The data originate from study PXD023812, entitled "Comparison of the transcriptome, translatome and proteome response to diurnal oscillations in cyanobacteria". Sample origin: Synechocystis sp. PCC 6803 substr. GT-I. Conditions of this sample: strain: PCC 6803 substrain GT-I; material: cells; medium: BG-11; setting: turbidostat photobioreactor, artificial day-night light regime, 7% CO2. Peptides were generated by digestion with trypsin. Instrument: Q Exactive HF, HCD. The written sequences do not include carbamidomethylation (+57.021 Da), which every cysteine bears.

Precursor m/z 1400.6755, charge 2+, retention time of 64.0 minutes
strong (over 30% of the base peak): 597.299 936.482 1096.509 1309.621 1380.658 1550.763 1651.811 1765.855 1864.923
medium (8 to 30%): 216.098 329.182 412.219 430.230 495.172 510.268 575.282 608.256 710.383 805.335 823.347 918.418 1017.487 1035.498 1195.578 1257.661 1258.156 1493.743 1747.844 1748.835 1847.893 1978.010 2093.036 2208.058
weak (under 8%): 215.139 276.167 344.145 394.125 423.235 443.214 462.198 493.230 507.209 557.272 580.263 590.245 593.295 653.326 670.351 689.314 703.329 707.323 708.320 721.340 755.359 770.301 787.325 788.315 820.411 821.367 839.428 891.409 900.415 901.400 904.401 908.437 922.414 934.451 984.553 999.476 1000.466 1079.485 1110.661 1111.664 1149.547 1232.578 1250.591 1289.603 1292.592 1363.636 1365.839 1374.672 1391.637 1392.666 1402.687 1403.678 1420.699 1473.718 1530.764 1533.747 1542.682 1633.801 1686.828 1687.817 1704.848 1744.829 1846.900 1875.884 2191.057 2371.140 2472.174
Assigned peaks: y2 = 276.167, y3 = 423.235, y4 = 510.268, y5 = 597.299, y6 = 710.383, y7 = 839.428, y8 = 936.482, y9 = 1096.509, y10 = 1195.578, y11 = 1309.621, y12 = 1380.658, y13 = 1493.743, y14 = 1550.763, y15 = 1651.811, y16 = 1765.855, y17 = 1864.923, y18 = 1978.010, y19 = 2093.036, y20 = 2208.058, y21 = 2371.140, y22 = 2472.174, b2 = 216.098, b3 = 329.182, b4 = 430.230, b5 = 593.295, b6 = 708.320, b7 = 823.347, b9 = 1035.498, b10 = 1149.547, b11 = 1250.591, b13 = 1420.699, b16 = 1704.848, y9-NH3 = 1079.485, y11-NH3 = 1292.592, y12-NH3 = 1363.636, y14-NH3 = 1533.747, y15-H2O = 1633.801, y16-H2O = 1747.844, y16-NH3 = 1748.835, y17-NH3 = 1847.893, b4-H2O = 412.219, b5-H2O = 575.282, b7-H2O = 805.335, b8-H2O = 918.418, b9-H2O = 1017.487, b11-H2O = 1232.578, b12-H2O = 1289.603, b13-H2O = 1402.687, b13-NH3 = 1403.678, b14-H2O = 1473.718, b16-H2O = 1686.828, b16-NH3 = 1687.817, internal LT = 215.139, internal DDI = 344.145, internal YDD = 394.125, internal DDIV = 443.214, internal LTYD = 493.230, internal TYDD = 495.172, internal YDDI = 507.209
Suggested sequence: SQLTYDDIVNTGLANVCPEISSFTR (prob. 99%)
Elemental formula: C120H190N32O43S
Calculated monoisotopic mass: 2799.3385 Da
Error: -0.7 ppm
Intensity explained: 85%
Cleavages seen: 22 of 24
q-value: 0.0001
Organism: Synechocystis sp.
Observed mass: 2799.336 Da
Residues whose order the peaks leave open: S1-Q2, T24-R25